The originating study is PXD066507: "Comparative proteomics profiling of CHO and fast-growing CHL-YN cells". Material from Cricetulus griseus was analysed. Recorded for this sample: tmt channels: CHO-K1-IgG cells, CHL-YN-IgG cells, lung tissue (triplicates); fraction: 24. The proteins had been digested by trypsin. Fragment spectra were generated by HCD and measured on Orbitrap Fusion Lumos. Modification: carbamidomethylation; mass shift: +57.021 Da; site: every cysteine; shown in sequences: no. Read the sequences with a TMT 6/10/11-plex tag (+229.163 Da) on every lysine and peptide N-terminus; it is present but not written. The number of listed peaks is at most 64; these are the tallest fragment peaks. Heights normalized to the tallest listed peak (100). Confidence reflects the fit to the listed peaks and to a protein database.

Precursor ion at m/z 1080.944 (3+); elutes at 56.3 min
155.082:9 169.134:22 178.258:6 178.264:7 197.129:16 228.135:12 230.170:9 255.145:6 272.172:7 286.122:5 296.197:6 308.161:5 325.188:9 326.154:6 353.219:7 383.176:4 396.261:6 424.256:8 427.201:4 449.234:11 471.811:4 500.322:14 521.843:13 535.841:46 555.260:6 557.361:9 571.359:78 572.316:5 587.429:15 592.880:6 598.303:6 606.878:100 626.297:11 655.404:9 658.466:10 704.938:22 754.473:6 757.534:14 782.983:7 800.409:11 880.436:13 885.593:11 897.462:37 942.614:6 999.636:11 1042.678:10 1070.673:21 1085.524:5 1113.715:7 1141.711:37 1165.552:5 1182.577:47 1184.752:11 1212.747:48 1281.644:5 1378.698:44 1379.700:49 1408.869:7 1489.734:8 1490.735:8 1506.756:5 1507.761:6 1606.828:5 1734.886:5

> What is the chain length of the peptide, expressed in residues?
29 amino acid residues.

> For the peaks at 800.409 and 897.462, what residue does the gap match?
Difference 97.053, in line with proline (P) (residue mass 97.053).

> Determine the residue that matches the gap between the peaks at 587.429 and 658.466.
The two peaks differ by 71.037; this matches alanine (A), residue mass 71.037.

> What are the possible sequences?
KAVQGGAAAPVVGAVQPVPGMPPMTQAPR
Estimated confidence: very high, 99%

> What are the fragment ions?
155.082 → int. PG
169.134 → int. PV-CO
197.129 → int. PV
228.135 → int. VQ
230.170 → cleaved tag
255.145 → y2-NH3
272.172 → y2
286.122 → int. PGM
296.197 → int. PVV
325.188 → int. VQP
326.154 → int. MPP
353.219 → int. PVVG
383.176 → int. PGMP
424.256 → int. VQPV
427.201 → int. PPMT
449.234 → y8²⁺
471.811 → b5²⁺
500.322 → b6²⁺
535.841 → b7²⁺
555.260 → int. PPMTQ
571.359 → b8²⁺
572.316 → y5
587.429 → b1
606.878 → b9²⁺
626.297 → int. PPMTQA
655.404 → b10²⁺
658.466 → b2
704.938 → b11²⁺
754.473 → b12²⁺
757.534 → b3
782.983 → b13²⁺
800.409 → y7
880.436 → y8-NH3
885.593 → b4
897.462 → y8
942.614 → b5
999.636 → b6
1042.678 → a7
1070.673 → b7
1085.524 → y10
1113.715 → a8
1141.711 → b8
1165.552 → y11-NH3
1182.577 → y11
1184.752 → a9
1212.747 → b9
1281.644 → y12
1378.698 → y13
1379.700 → y13 isotope
1408.869 → b11
1489.734 → y14-NH3
1490.735 → y14-NH3 isotope
1506.756 → y14
1507.761 → y14 isotope

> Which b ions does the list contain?
b1, b2, b3, b4, b5, b6, b7, b8, b9, b10, b11, b12 and b13.

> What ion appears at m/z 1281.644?
The peak at m/z 1281.644 is assigned to y12, which represents the last 12 residues (VPGMPPMTQAPR), charge 1+.